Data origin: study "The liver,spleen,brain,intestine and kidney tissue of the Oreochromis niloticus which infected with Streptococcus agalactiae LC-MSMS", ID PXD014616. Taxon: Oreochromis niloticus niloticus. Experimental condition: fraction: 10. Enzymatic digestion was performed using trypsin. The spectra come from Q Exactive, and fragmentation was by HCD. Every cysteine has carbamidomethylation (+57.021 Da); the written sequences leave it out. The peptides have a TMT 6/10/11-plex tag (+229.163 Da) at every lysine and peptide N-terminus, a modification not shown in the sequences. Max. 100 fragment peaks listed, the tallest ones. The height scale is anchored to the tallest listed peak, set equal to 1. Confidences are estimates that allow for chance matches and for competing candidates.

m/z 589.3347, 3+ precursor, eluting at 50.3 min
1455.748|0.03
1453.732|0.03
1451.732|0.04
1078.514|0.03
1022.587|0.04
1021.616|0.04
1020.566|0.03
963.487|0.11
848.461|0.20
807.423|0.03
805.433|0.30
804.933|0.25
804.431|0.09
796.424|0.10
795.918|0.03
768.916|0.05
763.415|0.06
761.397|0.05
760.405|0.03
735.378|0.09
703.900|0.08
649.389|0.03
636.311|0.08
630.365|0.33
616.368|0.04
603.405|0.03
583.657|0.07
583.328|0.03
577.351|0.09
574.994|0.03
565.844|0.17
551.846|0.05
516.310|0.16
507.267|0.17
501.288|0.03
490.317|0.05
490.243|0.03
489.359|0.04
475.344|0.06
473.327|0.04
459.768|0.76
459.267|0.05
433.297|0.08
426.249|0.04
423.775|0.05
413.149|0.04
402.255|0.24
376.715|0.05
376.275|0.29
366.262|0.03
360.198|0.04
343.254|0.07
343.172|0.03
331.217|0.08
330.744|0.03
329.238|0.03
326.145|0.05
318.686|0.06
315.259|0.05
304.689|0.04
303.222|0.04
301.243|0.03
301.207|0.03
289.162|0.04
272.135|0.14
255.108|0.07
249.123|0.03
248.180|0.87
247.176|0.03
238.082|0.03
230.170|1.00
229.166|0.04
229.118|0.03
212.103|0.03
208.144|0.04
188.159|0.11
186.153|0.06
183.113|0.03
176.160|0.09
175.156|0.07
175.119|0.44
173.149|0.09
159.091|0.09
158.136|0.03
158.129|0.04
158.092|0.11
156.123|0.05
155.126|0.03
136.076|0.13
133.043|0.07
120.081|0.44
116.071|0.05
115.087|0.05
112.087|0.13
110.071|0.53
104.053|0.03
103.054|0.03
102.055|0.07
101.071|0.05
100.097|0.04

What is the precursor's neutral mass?
1764.982 Da, i.e. (m/z − 1.00728) × 3.

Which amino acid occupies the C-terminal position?
R = arginine.

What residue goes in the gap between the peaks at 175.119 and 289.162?
They sit 114.043 apart, and that matches asparagine (N) (residue mass 114.043).

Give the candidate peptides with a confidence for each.
TKDDIVEFANR
Conf.: secure

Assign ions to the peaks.
whole tag (230.170); b4++ (459.768); y1 (175.119); imm. F (120.081); b7++ (630.365); b3++ (402.255); y7 (848.461); y4 (507.267); b6++ (565.844); b5++ (516.310); y2-NH3 (272.135); imm. R-NH3 (112.087); y1-NH3 (158.092); y8 (963.487); y6 (735.378); b1 (331.217); y5 (636.311); b8++ (703.900); imm. E (102.055); parent-NH3+++ (583.657); a1 (303.222); y3 (360.198); y2 (289.162); parent-H2O+++ (583.328); y4-NH3 (490.243); y9 (1078.514); y3-NH3 (343.172)